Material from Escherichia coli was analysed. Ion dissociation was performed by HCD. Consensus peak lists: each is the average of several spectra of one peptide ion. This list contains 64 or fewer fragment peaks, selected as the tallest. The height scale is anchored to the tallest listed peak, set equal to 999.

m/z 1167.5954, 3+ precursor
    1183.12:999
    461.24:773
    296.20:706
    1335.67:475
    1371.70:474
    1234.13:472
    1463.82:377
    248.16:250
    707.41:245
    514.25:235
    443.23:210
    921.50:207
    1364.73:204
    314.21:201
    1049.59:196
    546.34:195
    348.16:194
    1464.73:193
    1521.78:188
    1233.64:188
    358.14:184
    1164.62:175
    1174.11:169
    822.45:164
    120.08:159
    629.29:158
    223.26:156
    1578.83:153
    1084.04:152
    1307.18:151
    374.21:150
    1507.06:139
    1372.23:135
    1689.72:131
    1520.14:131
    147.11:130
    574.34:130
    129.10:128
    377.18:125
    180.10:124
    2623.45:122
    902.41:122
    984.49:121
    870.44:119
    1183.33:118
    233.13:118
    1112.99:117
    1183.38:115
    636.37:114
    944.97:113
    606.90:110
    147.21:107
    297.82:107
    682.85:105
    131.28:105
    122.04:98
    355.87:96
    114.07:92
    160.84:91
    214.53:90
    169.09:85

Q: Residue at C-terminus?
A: K (lysine).

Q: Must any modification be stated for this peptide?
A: Yes, specifically oxidation on M4.

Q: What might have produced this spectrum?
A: LSLM[Oxidation]LGEAGFTPTSIDTTADVSLDKVDAGFAITK (99%)

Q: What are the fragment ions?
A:
mz,ion
147.11,y(1)+
248.16,y(2)+
636.37,y(6)+
707.41,y(7)+
822.45,y(8)+
921.50,y(9)+
1049.59,y(10)+
1164.62,y(11)+
1364.73,y(13)+
1463.82,y(14)+
1578.83,y(15)+
1084.04,y(21)++
1183.12,y(23)++
1307.18,y(25)++
1335.67,y(26)++
314.21,b(3)+
461.24,b(4)+
574.34,b(5)+
1233.64,b(12)+
129.10,y(1)-H2O+
1174.11,y(23)-H2O++
296.20,b(3)-H2O+
443.23,b(4)-H2O+
870.44,b(9)-H2O+
546.34,a(5)+
348.16,internal SLM[Oxidation]
374.21,internal LM[Oxidation]L
377.18,internal AGFT
514.25,internal PTSID
120.08,imm(F)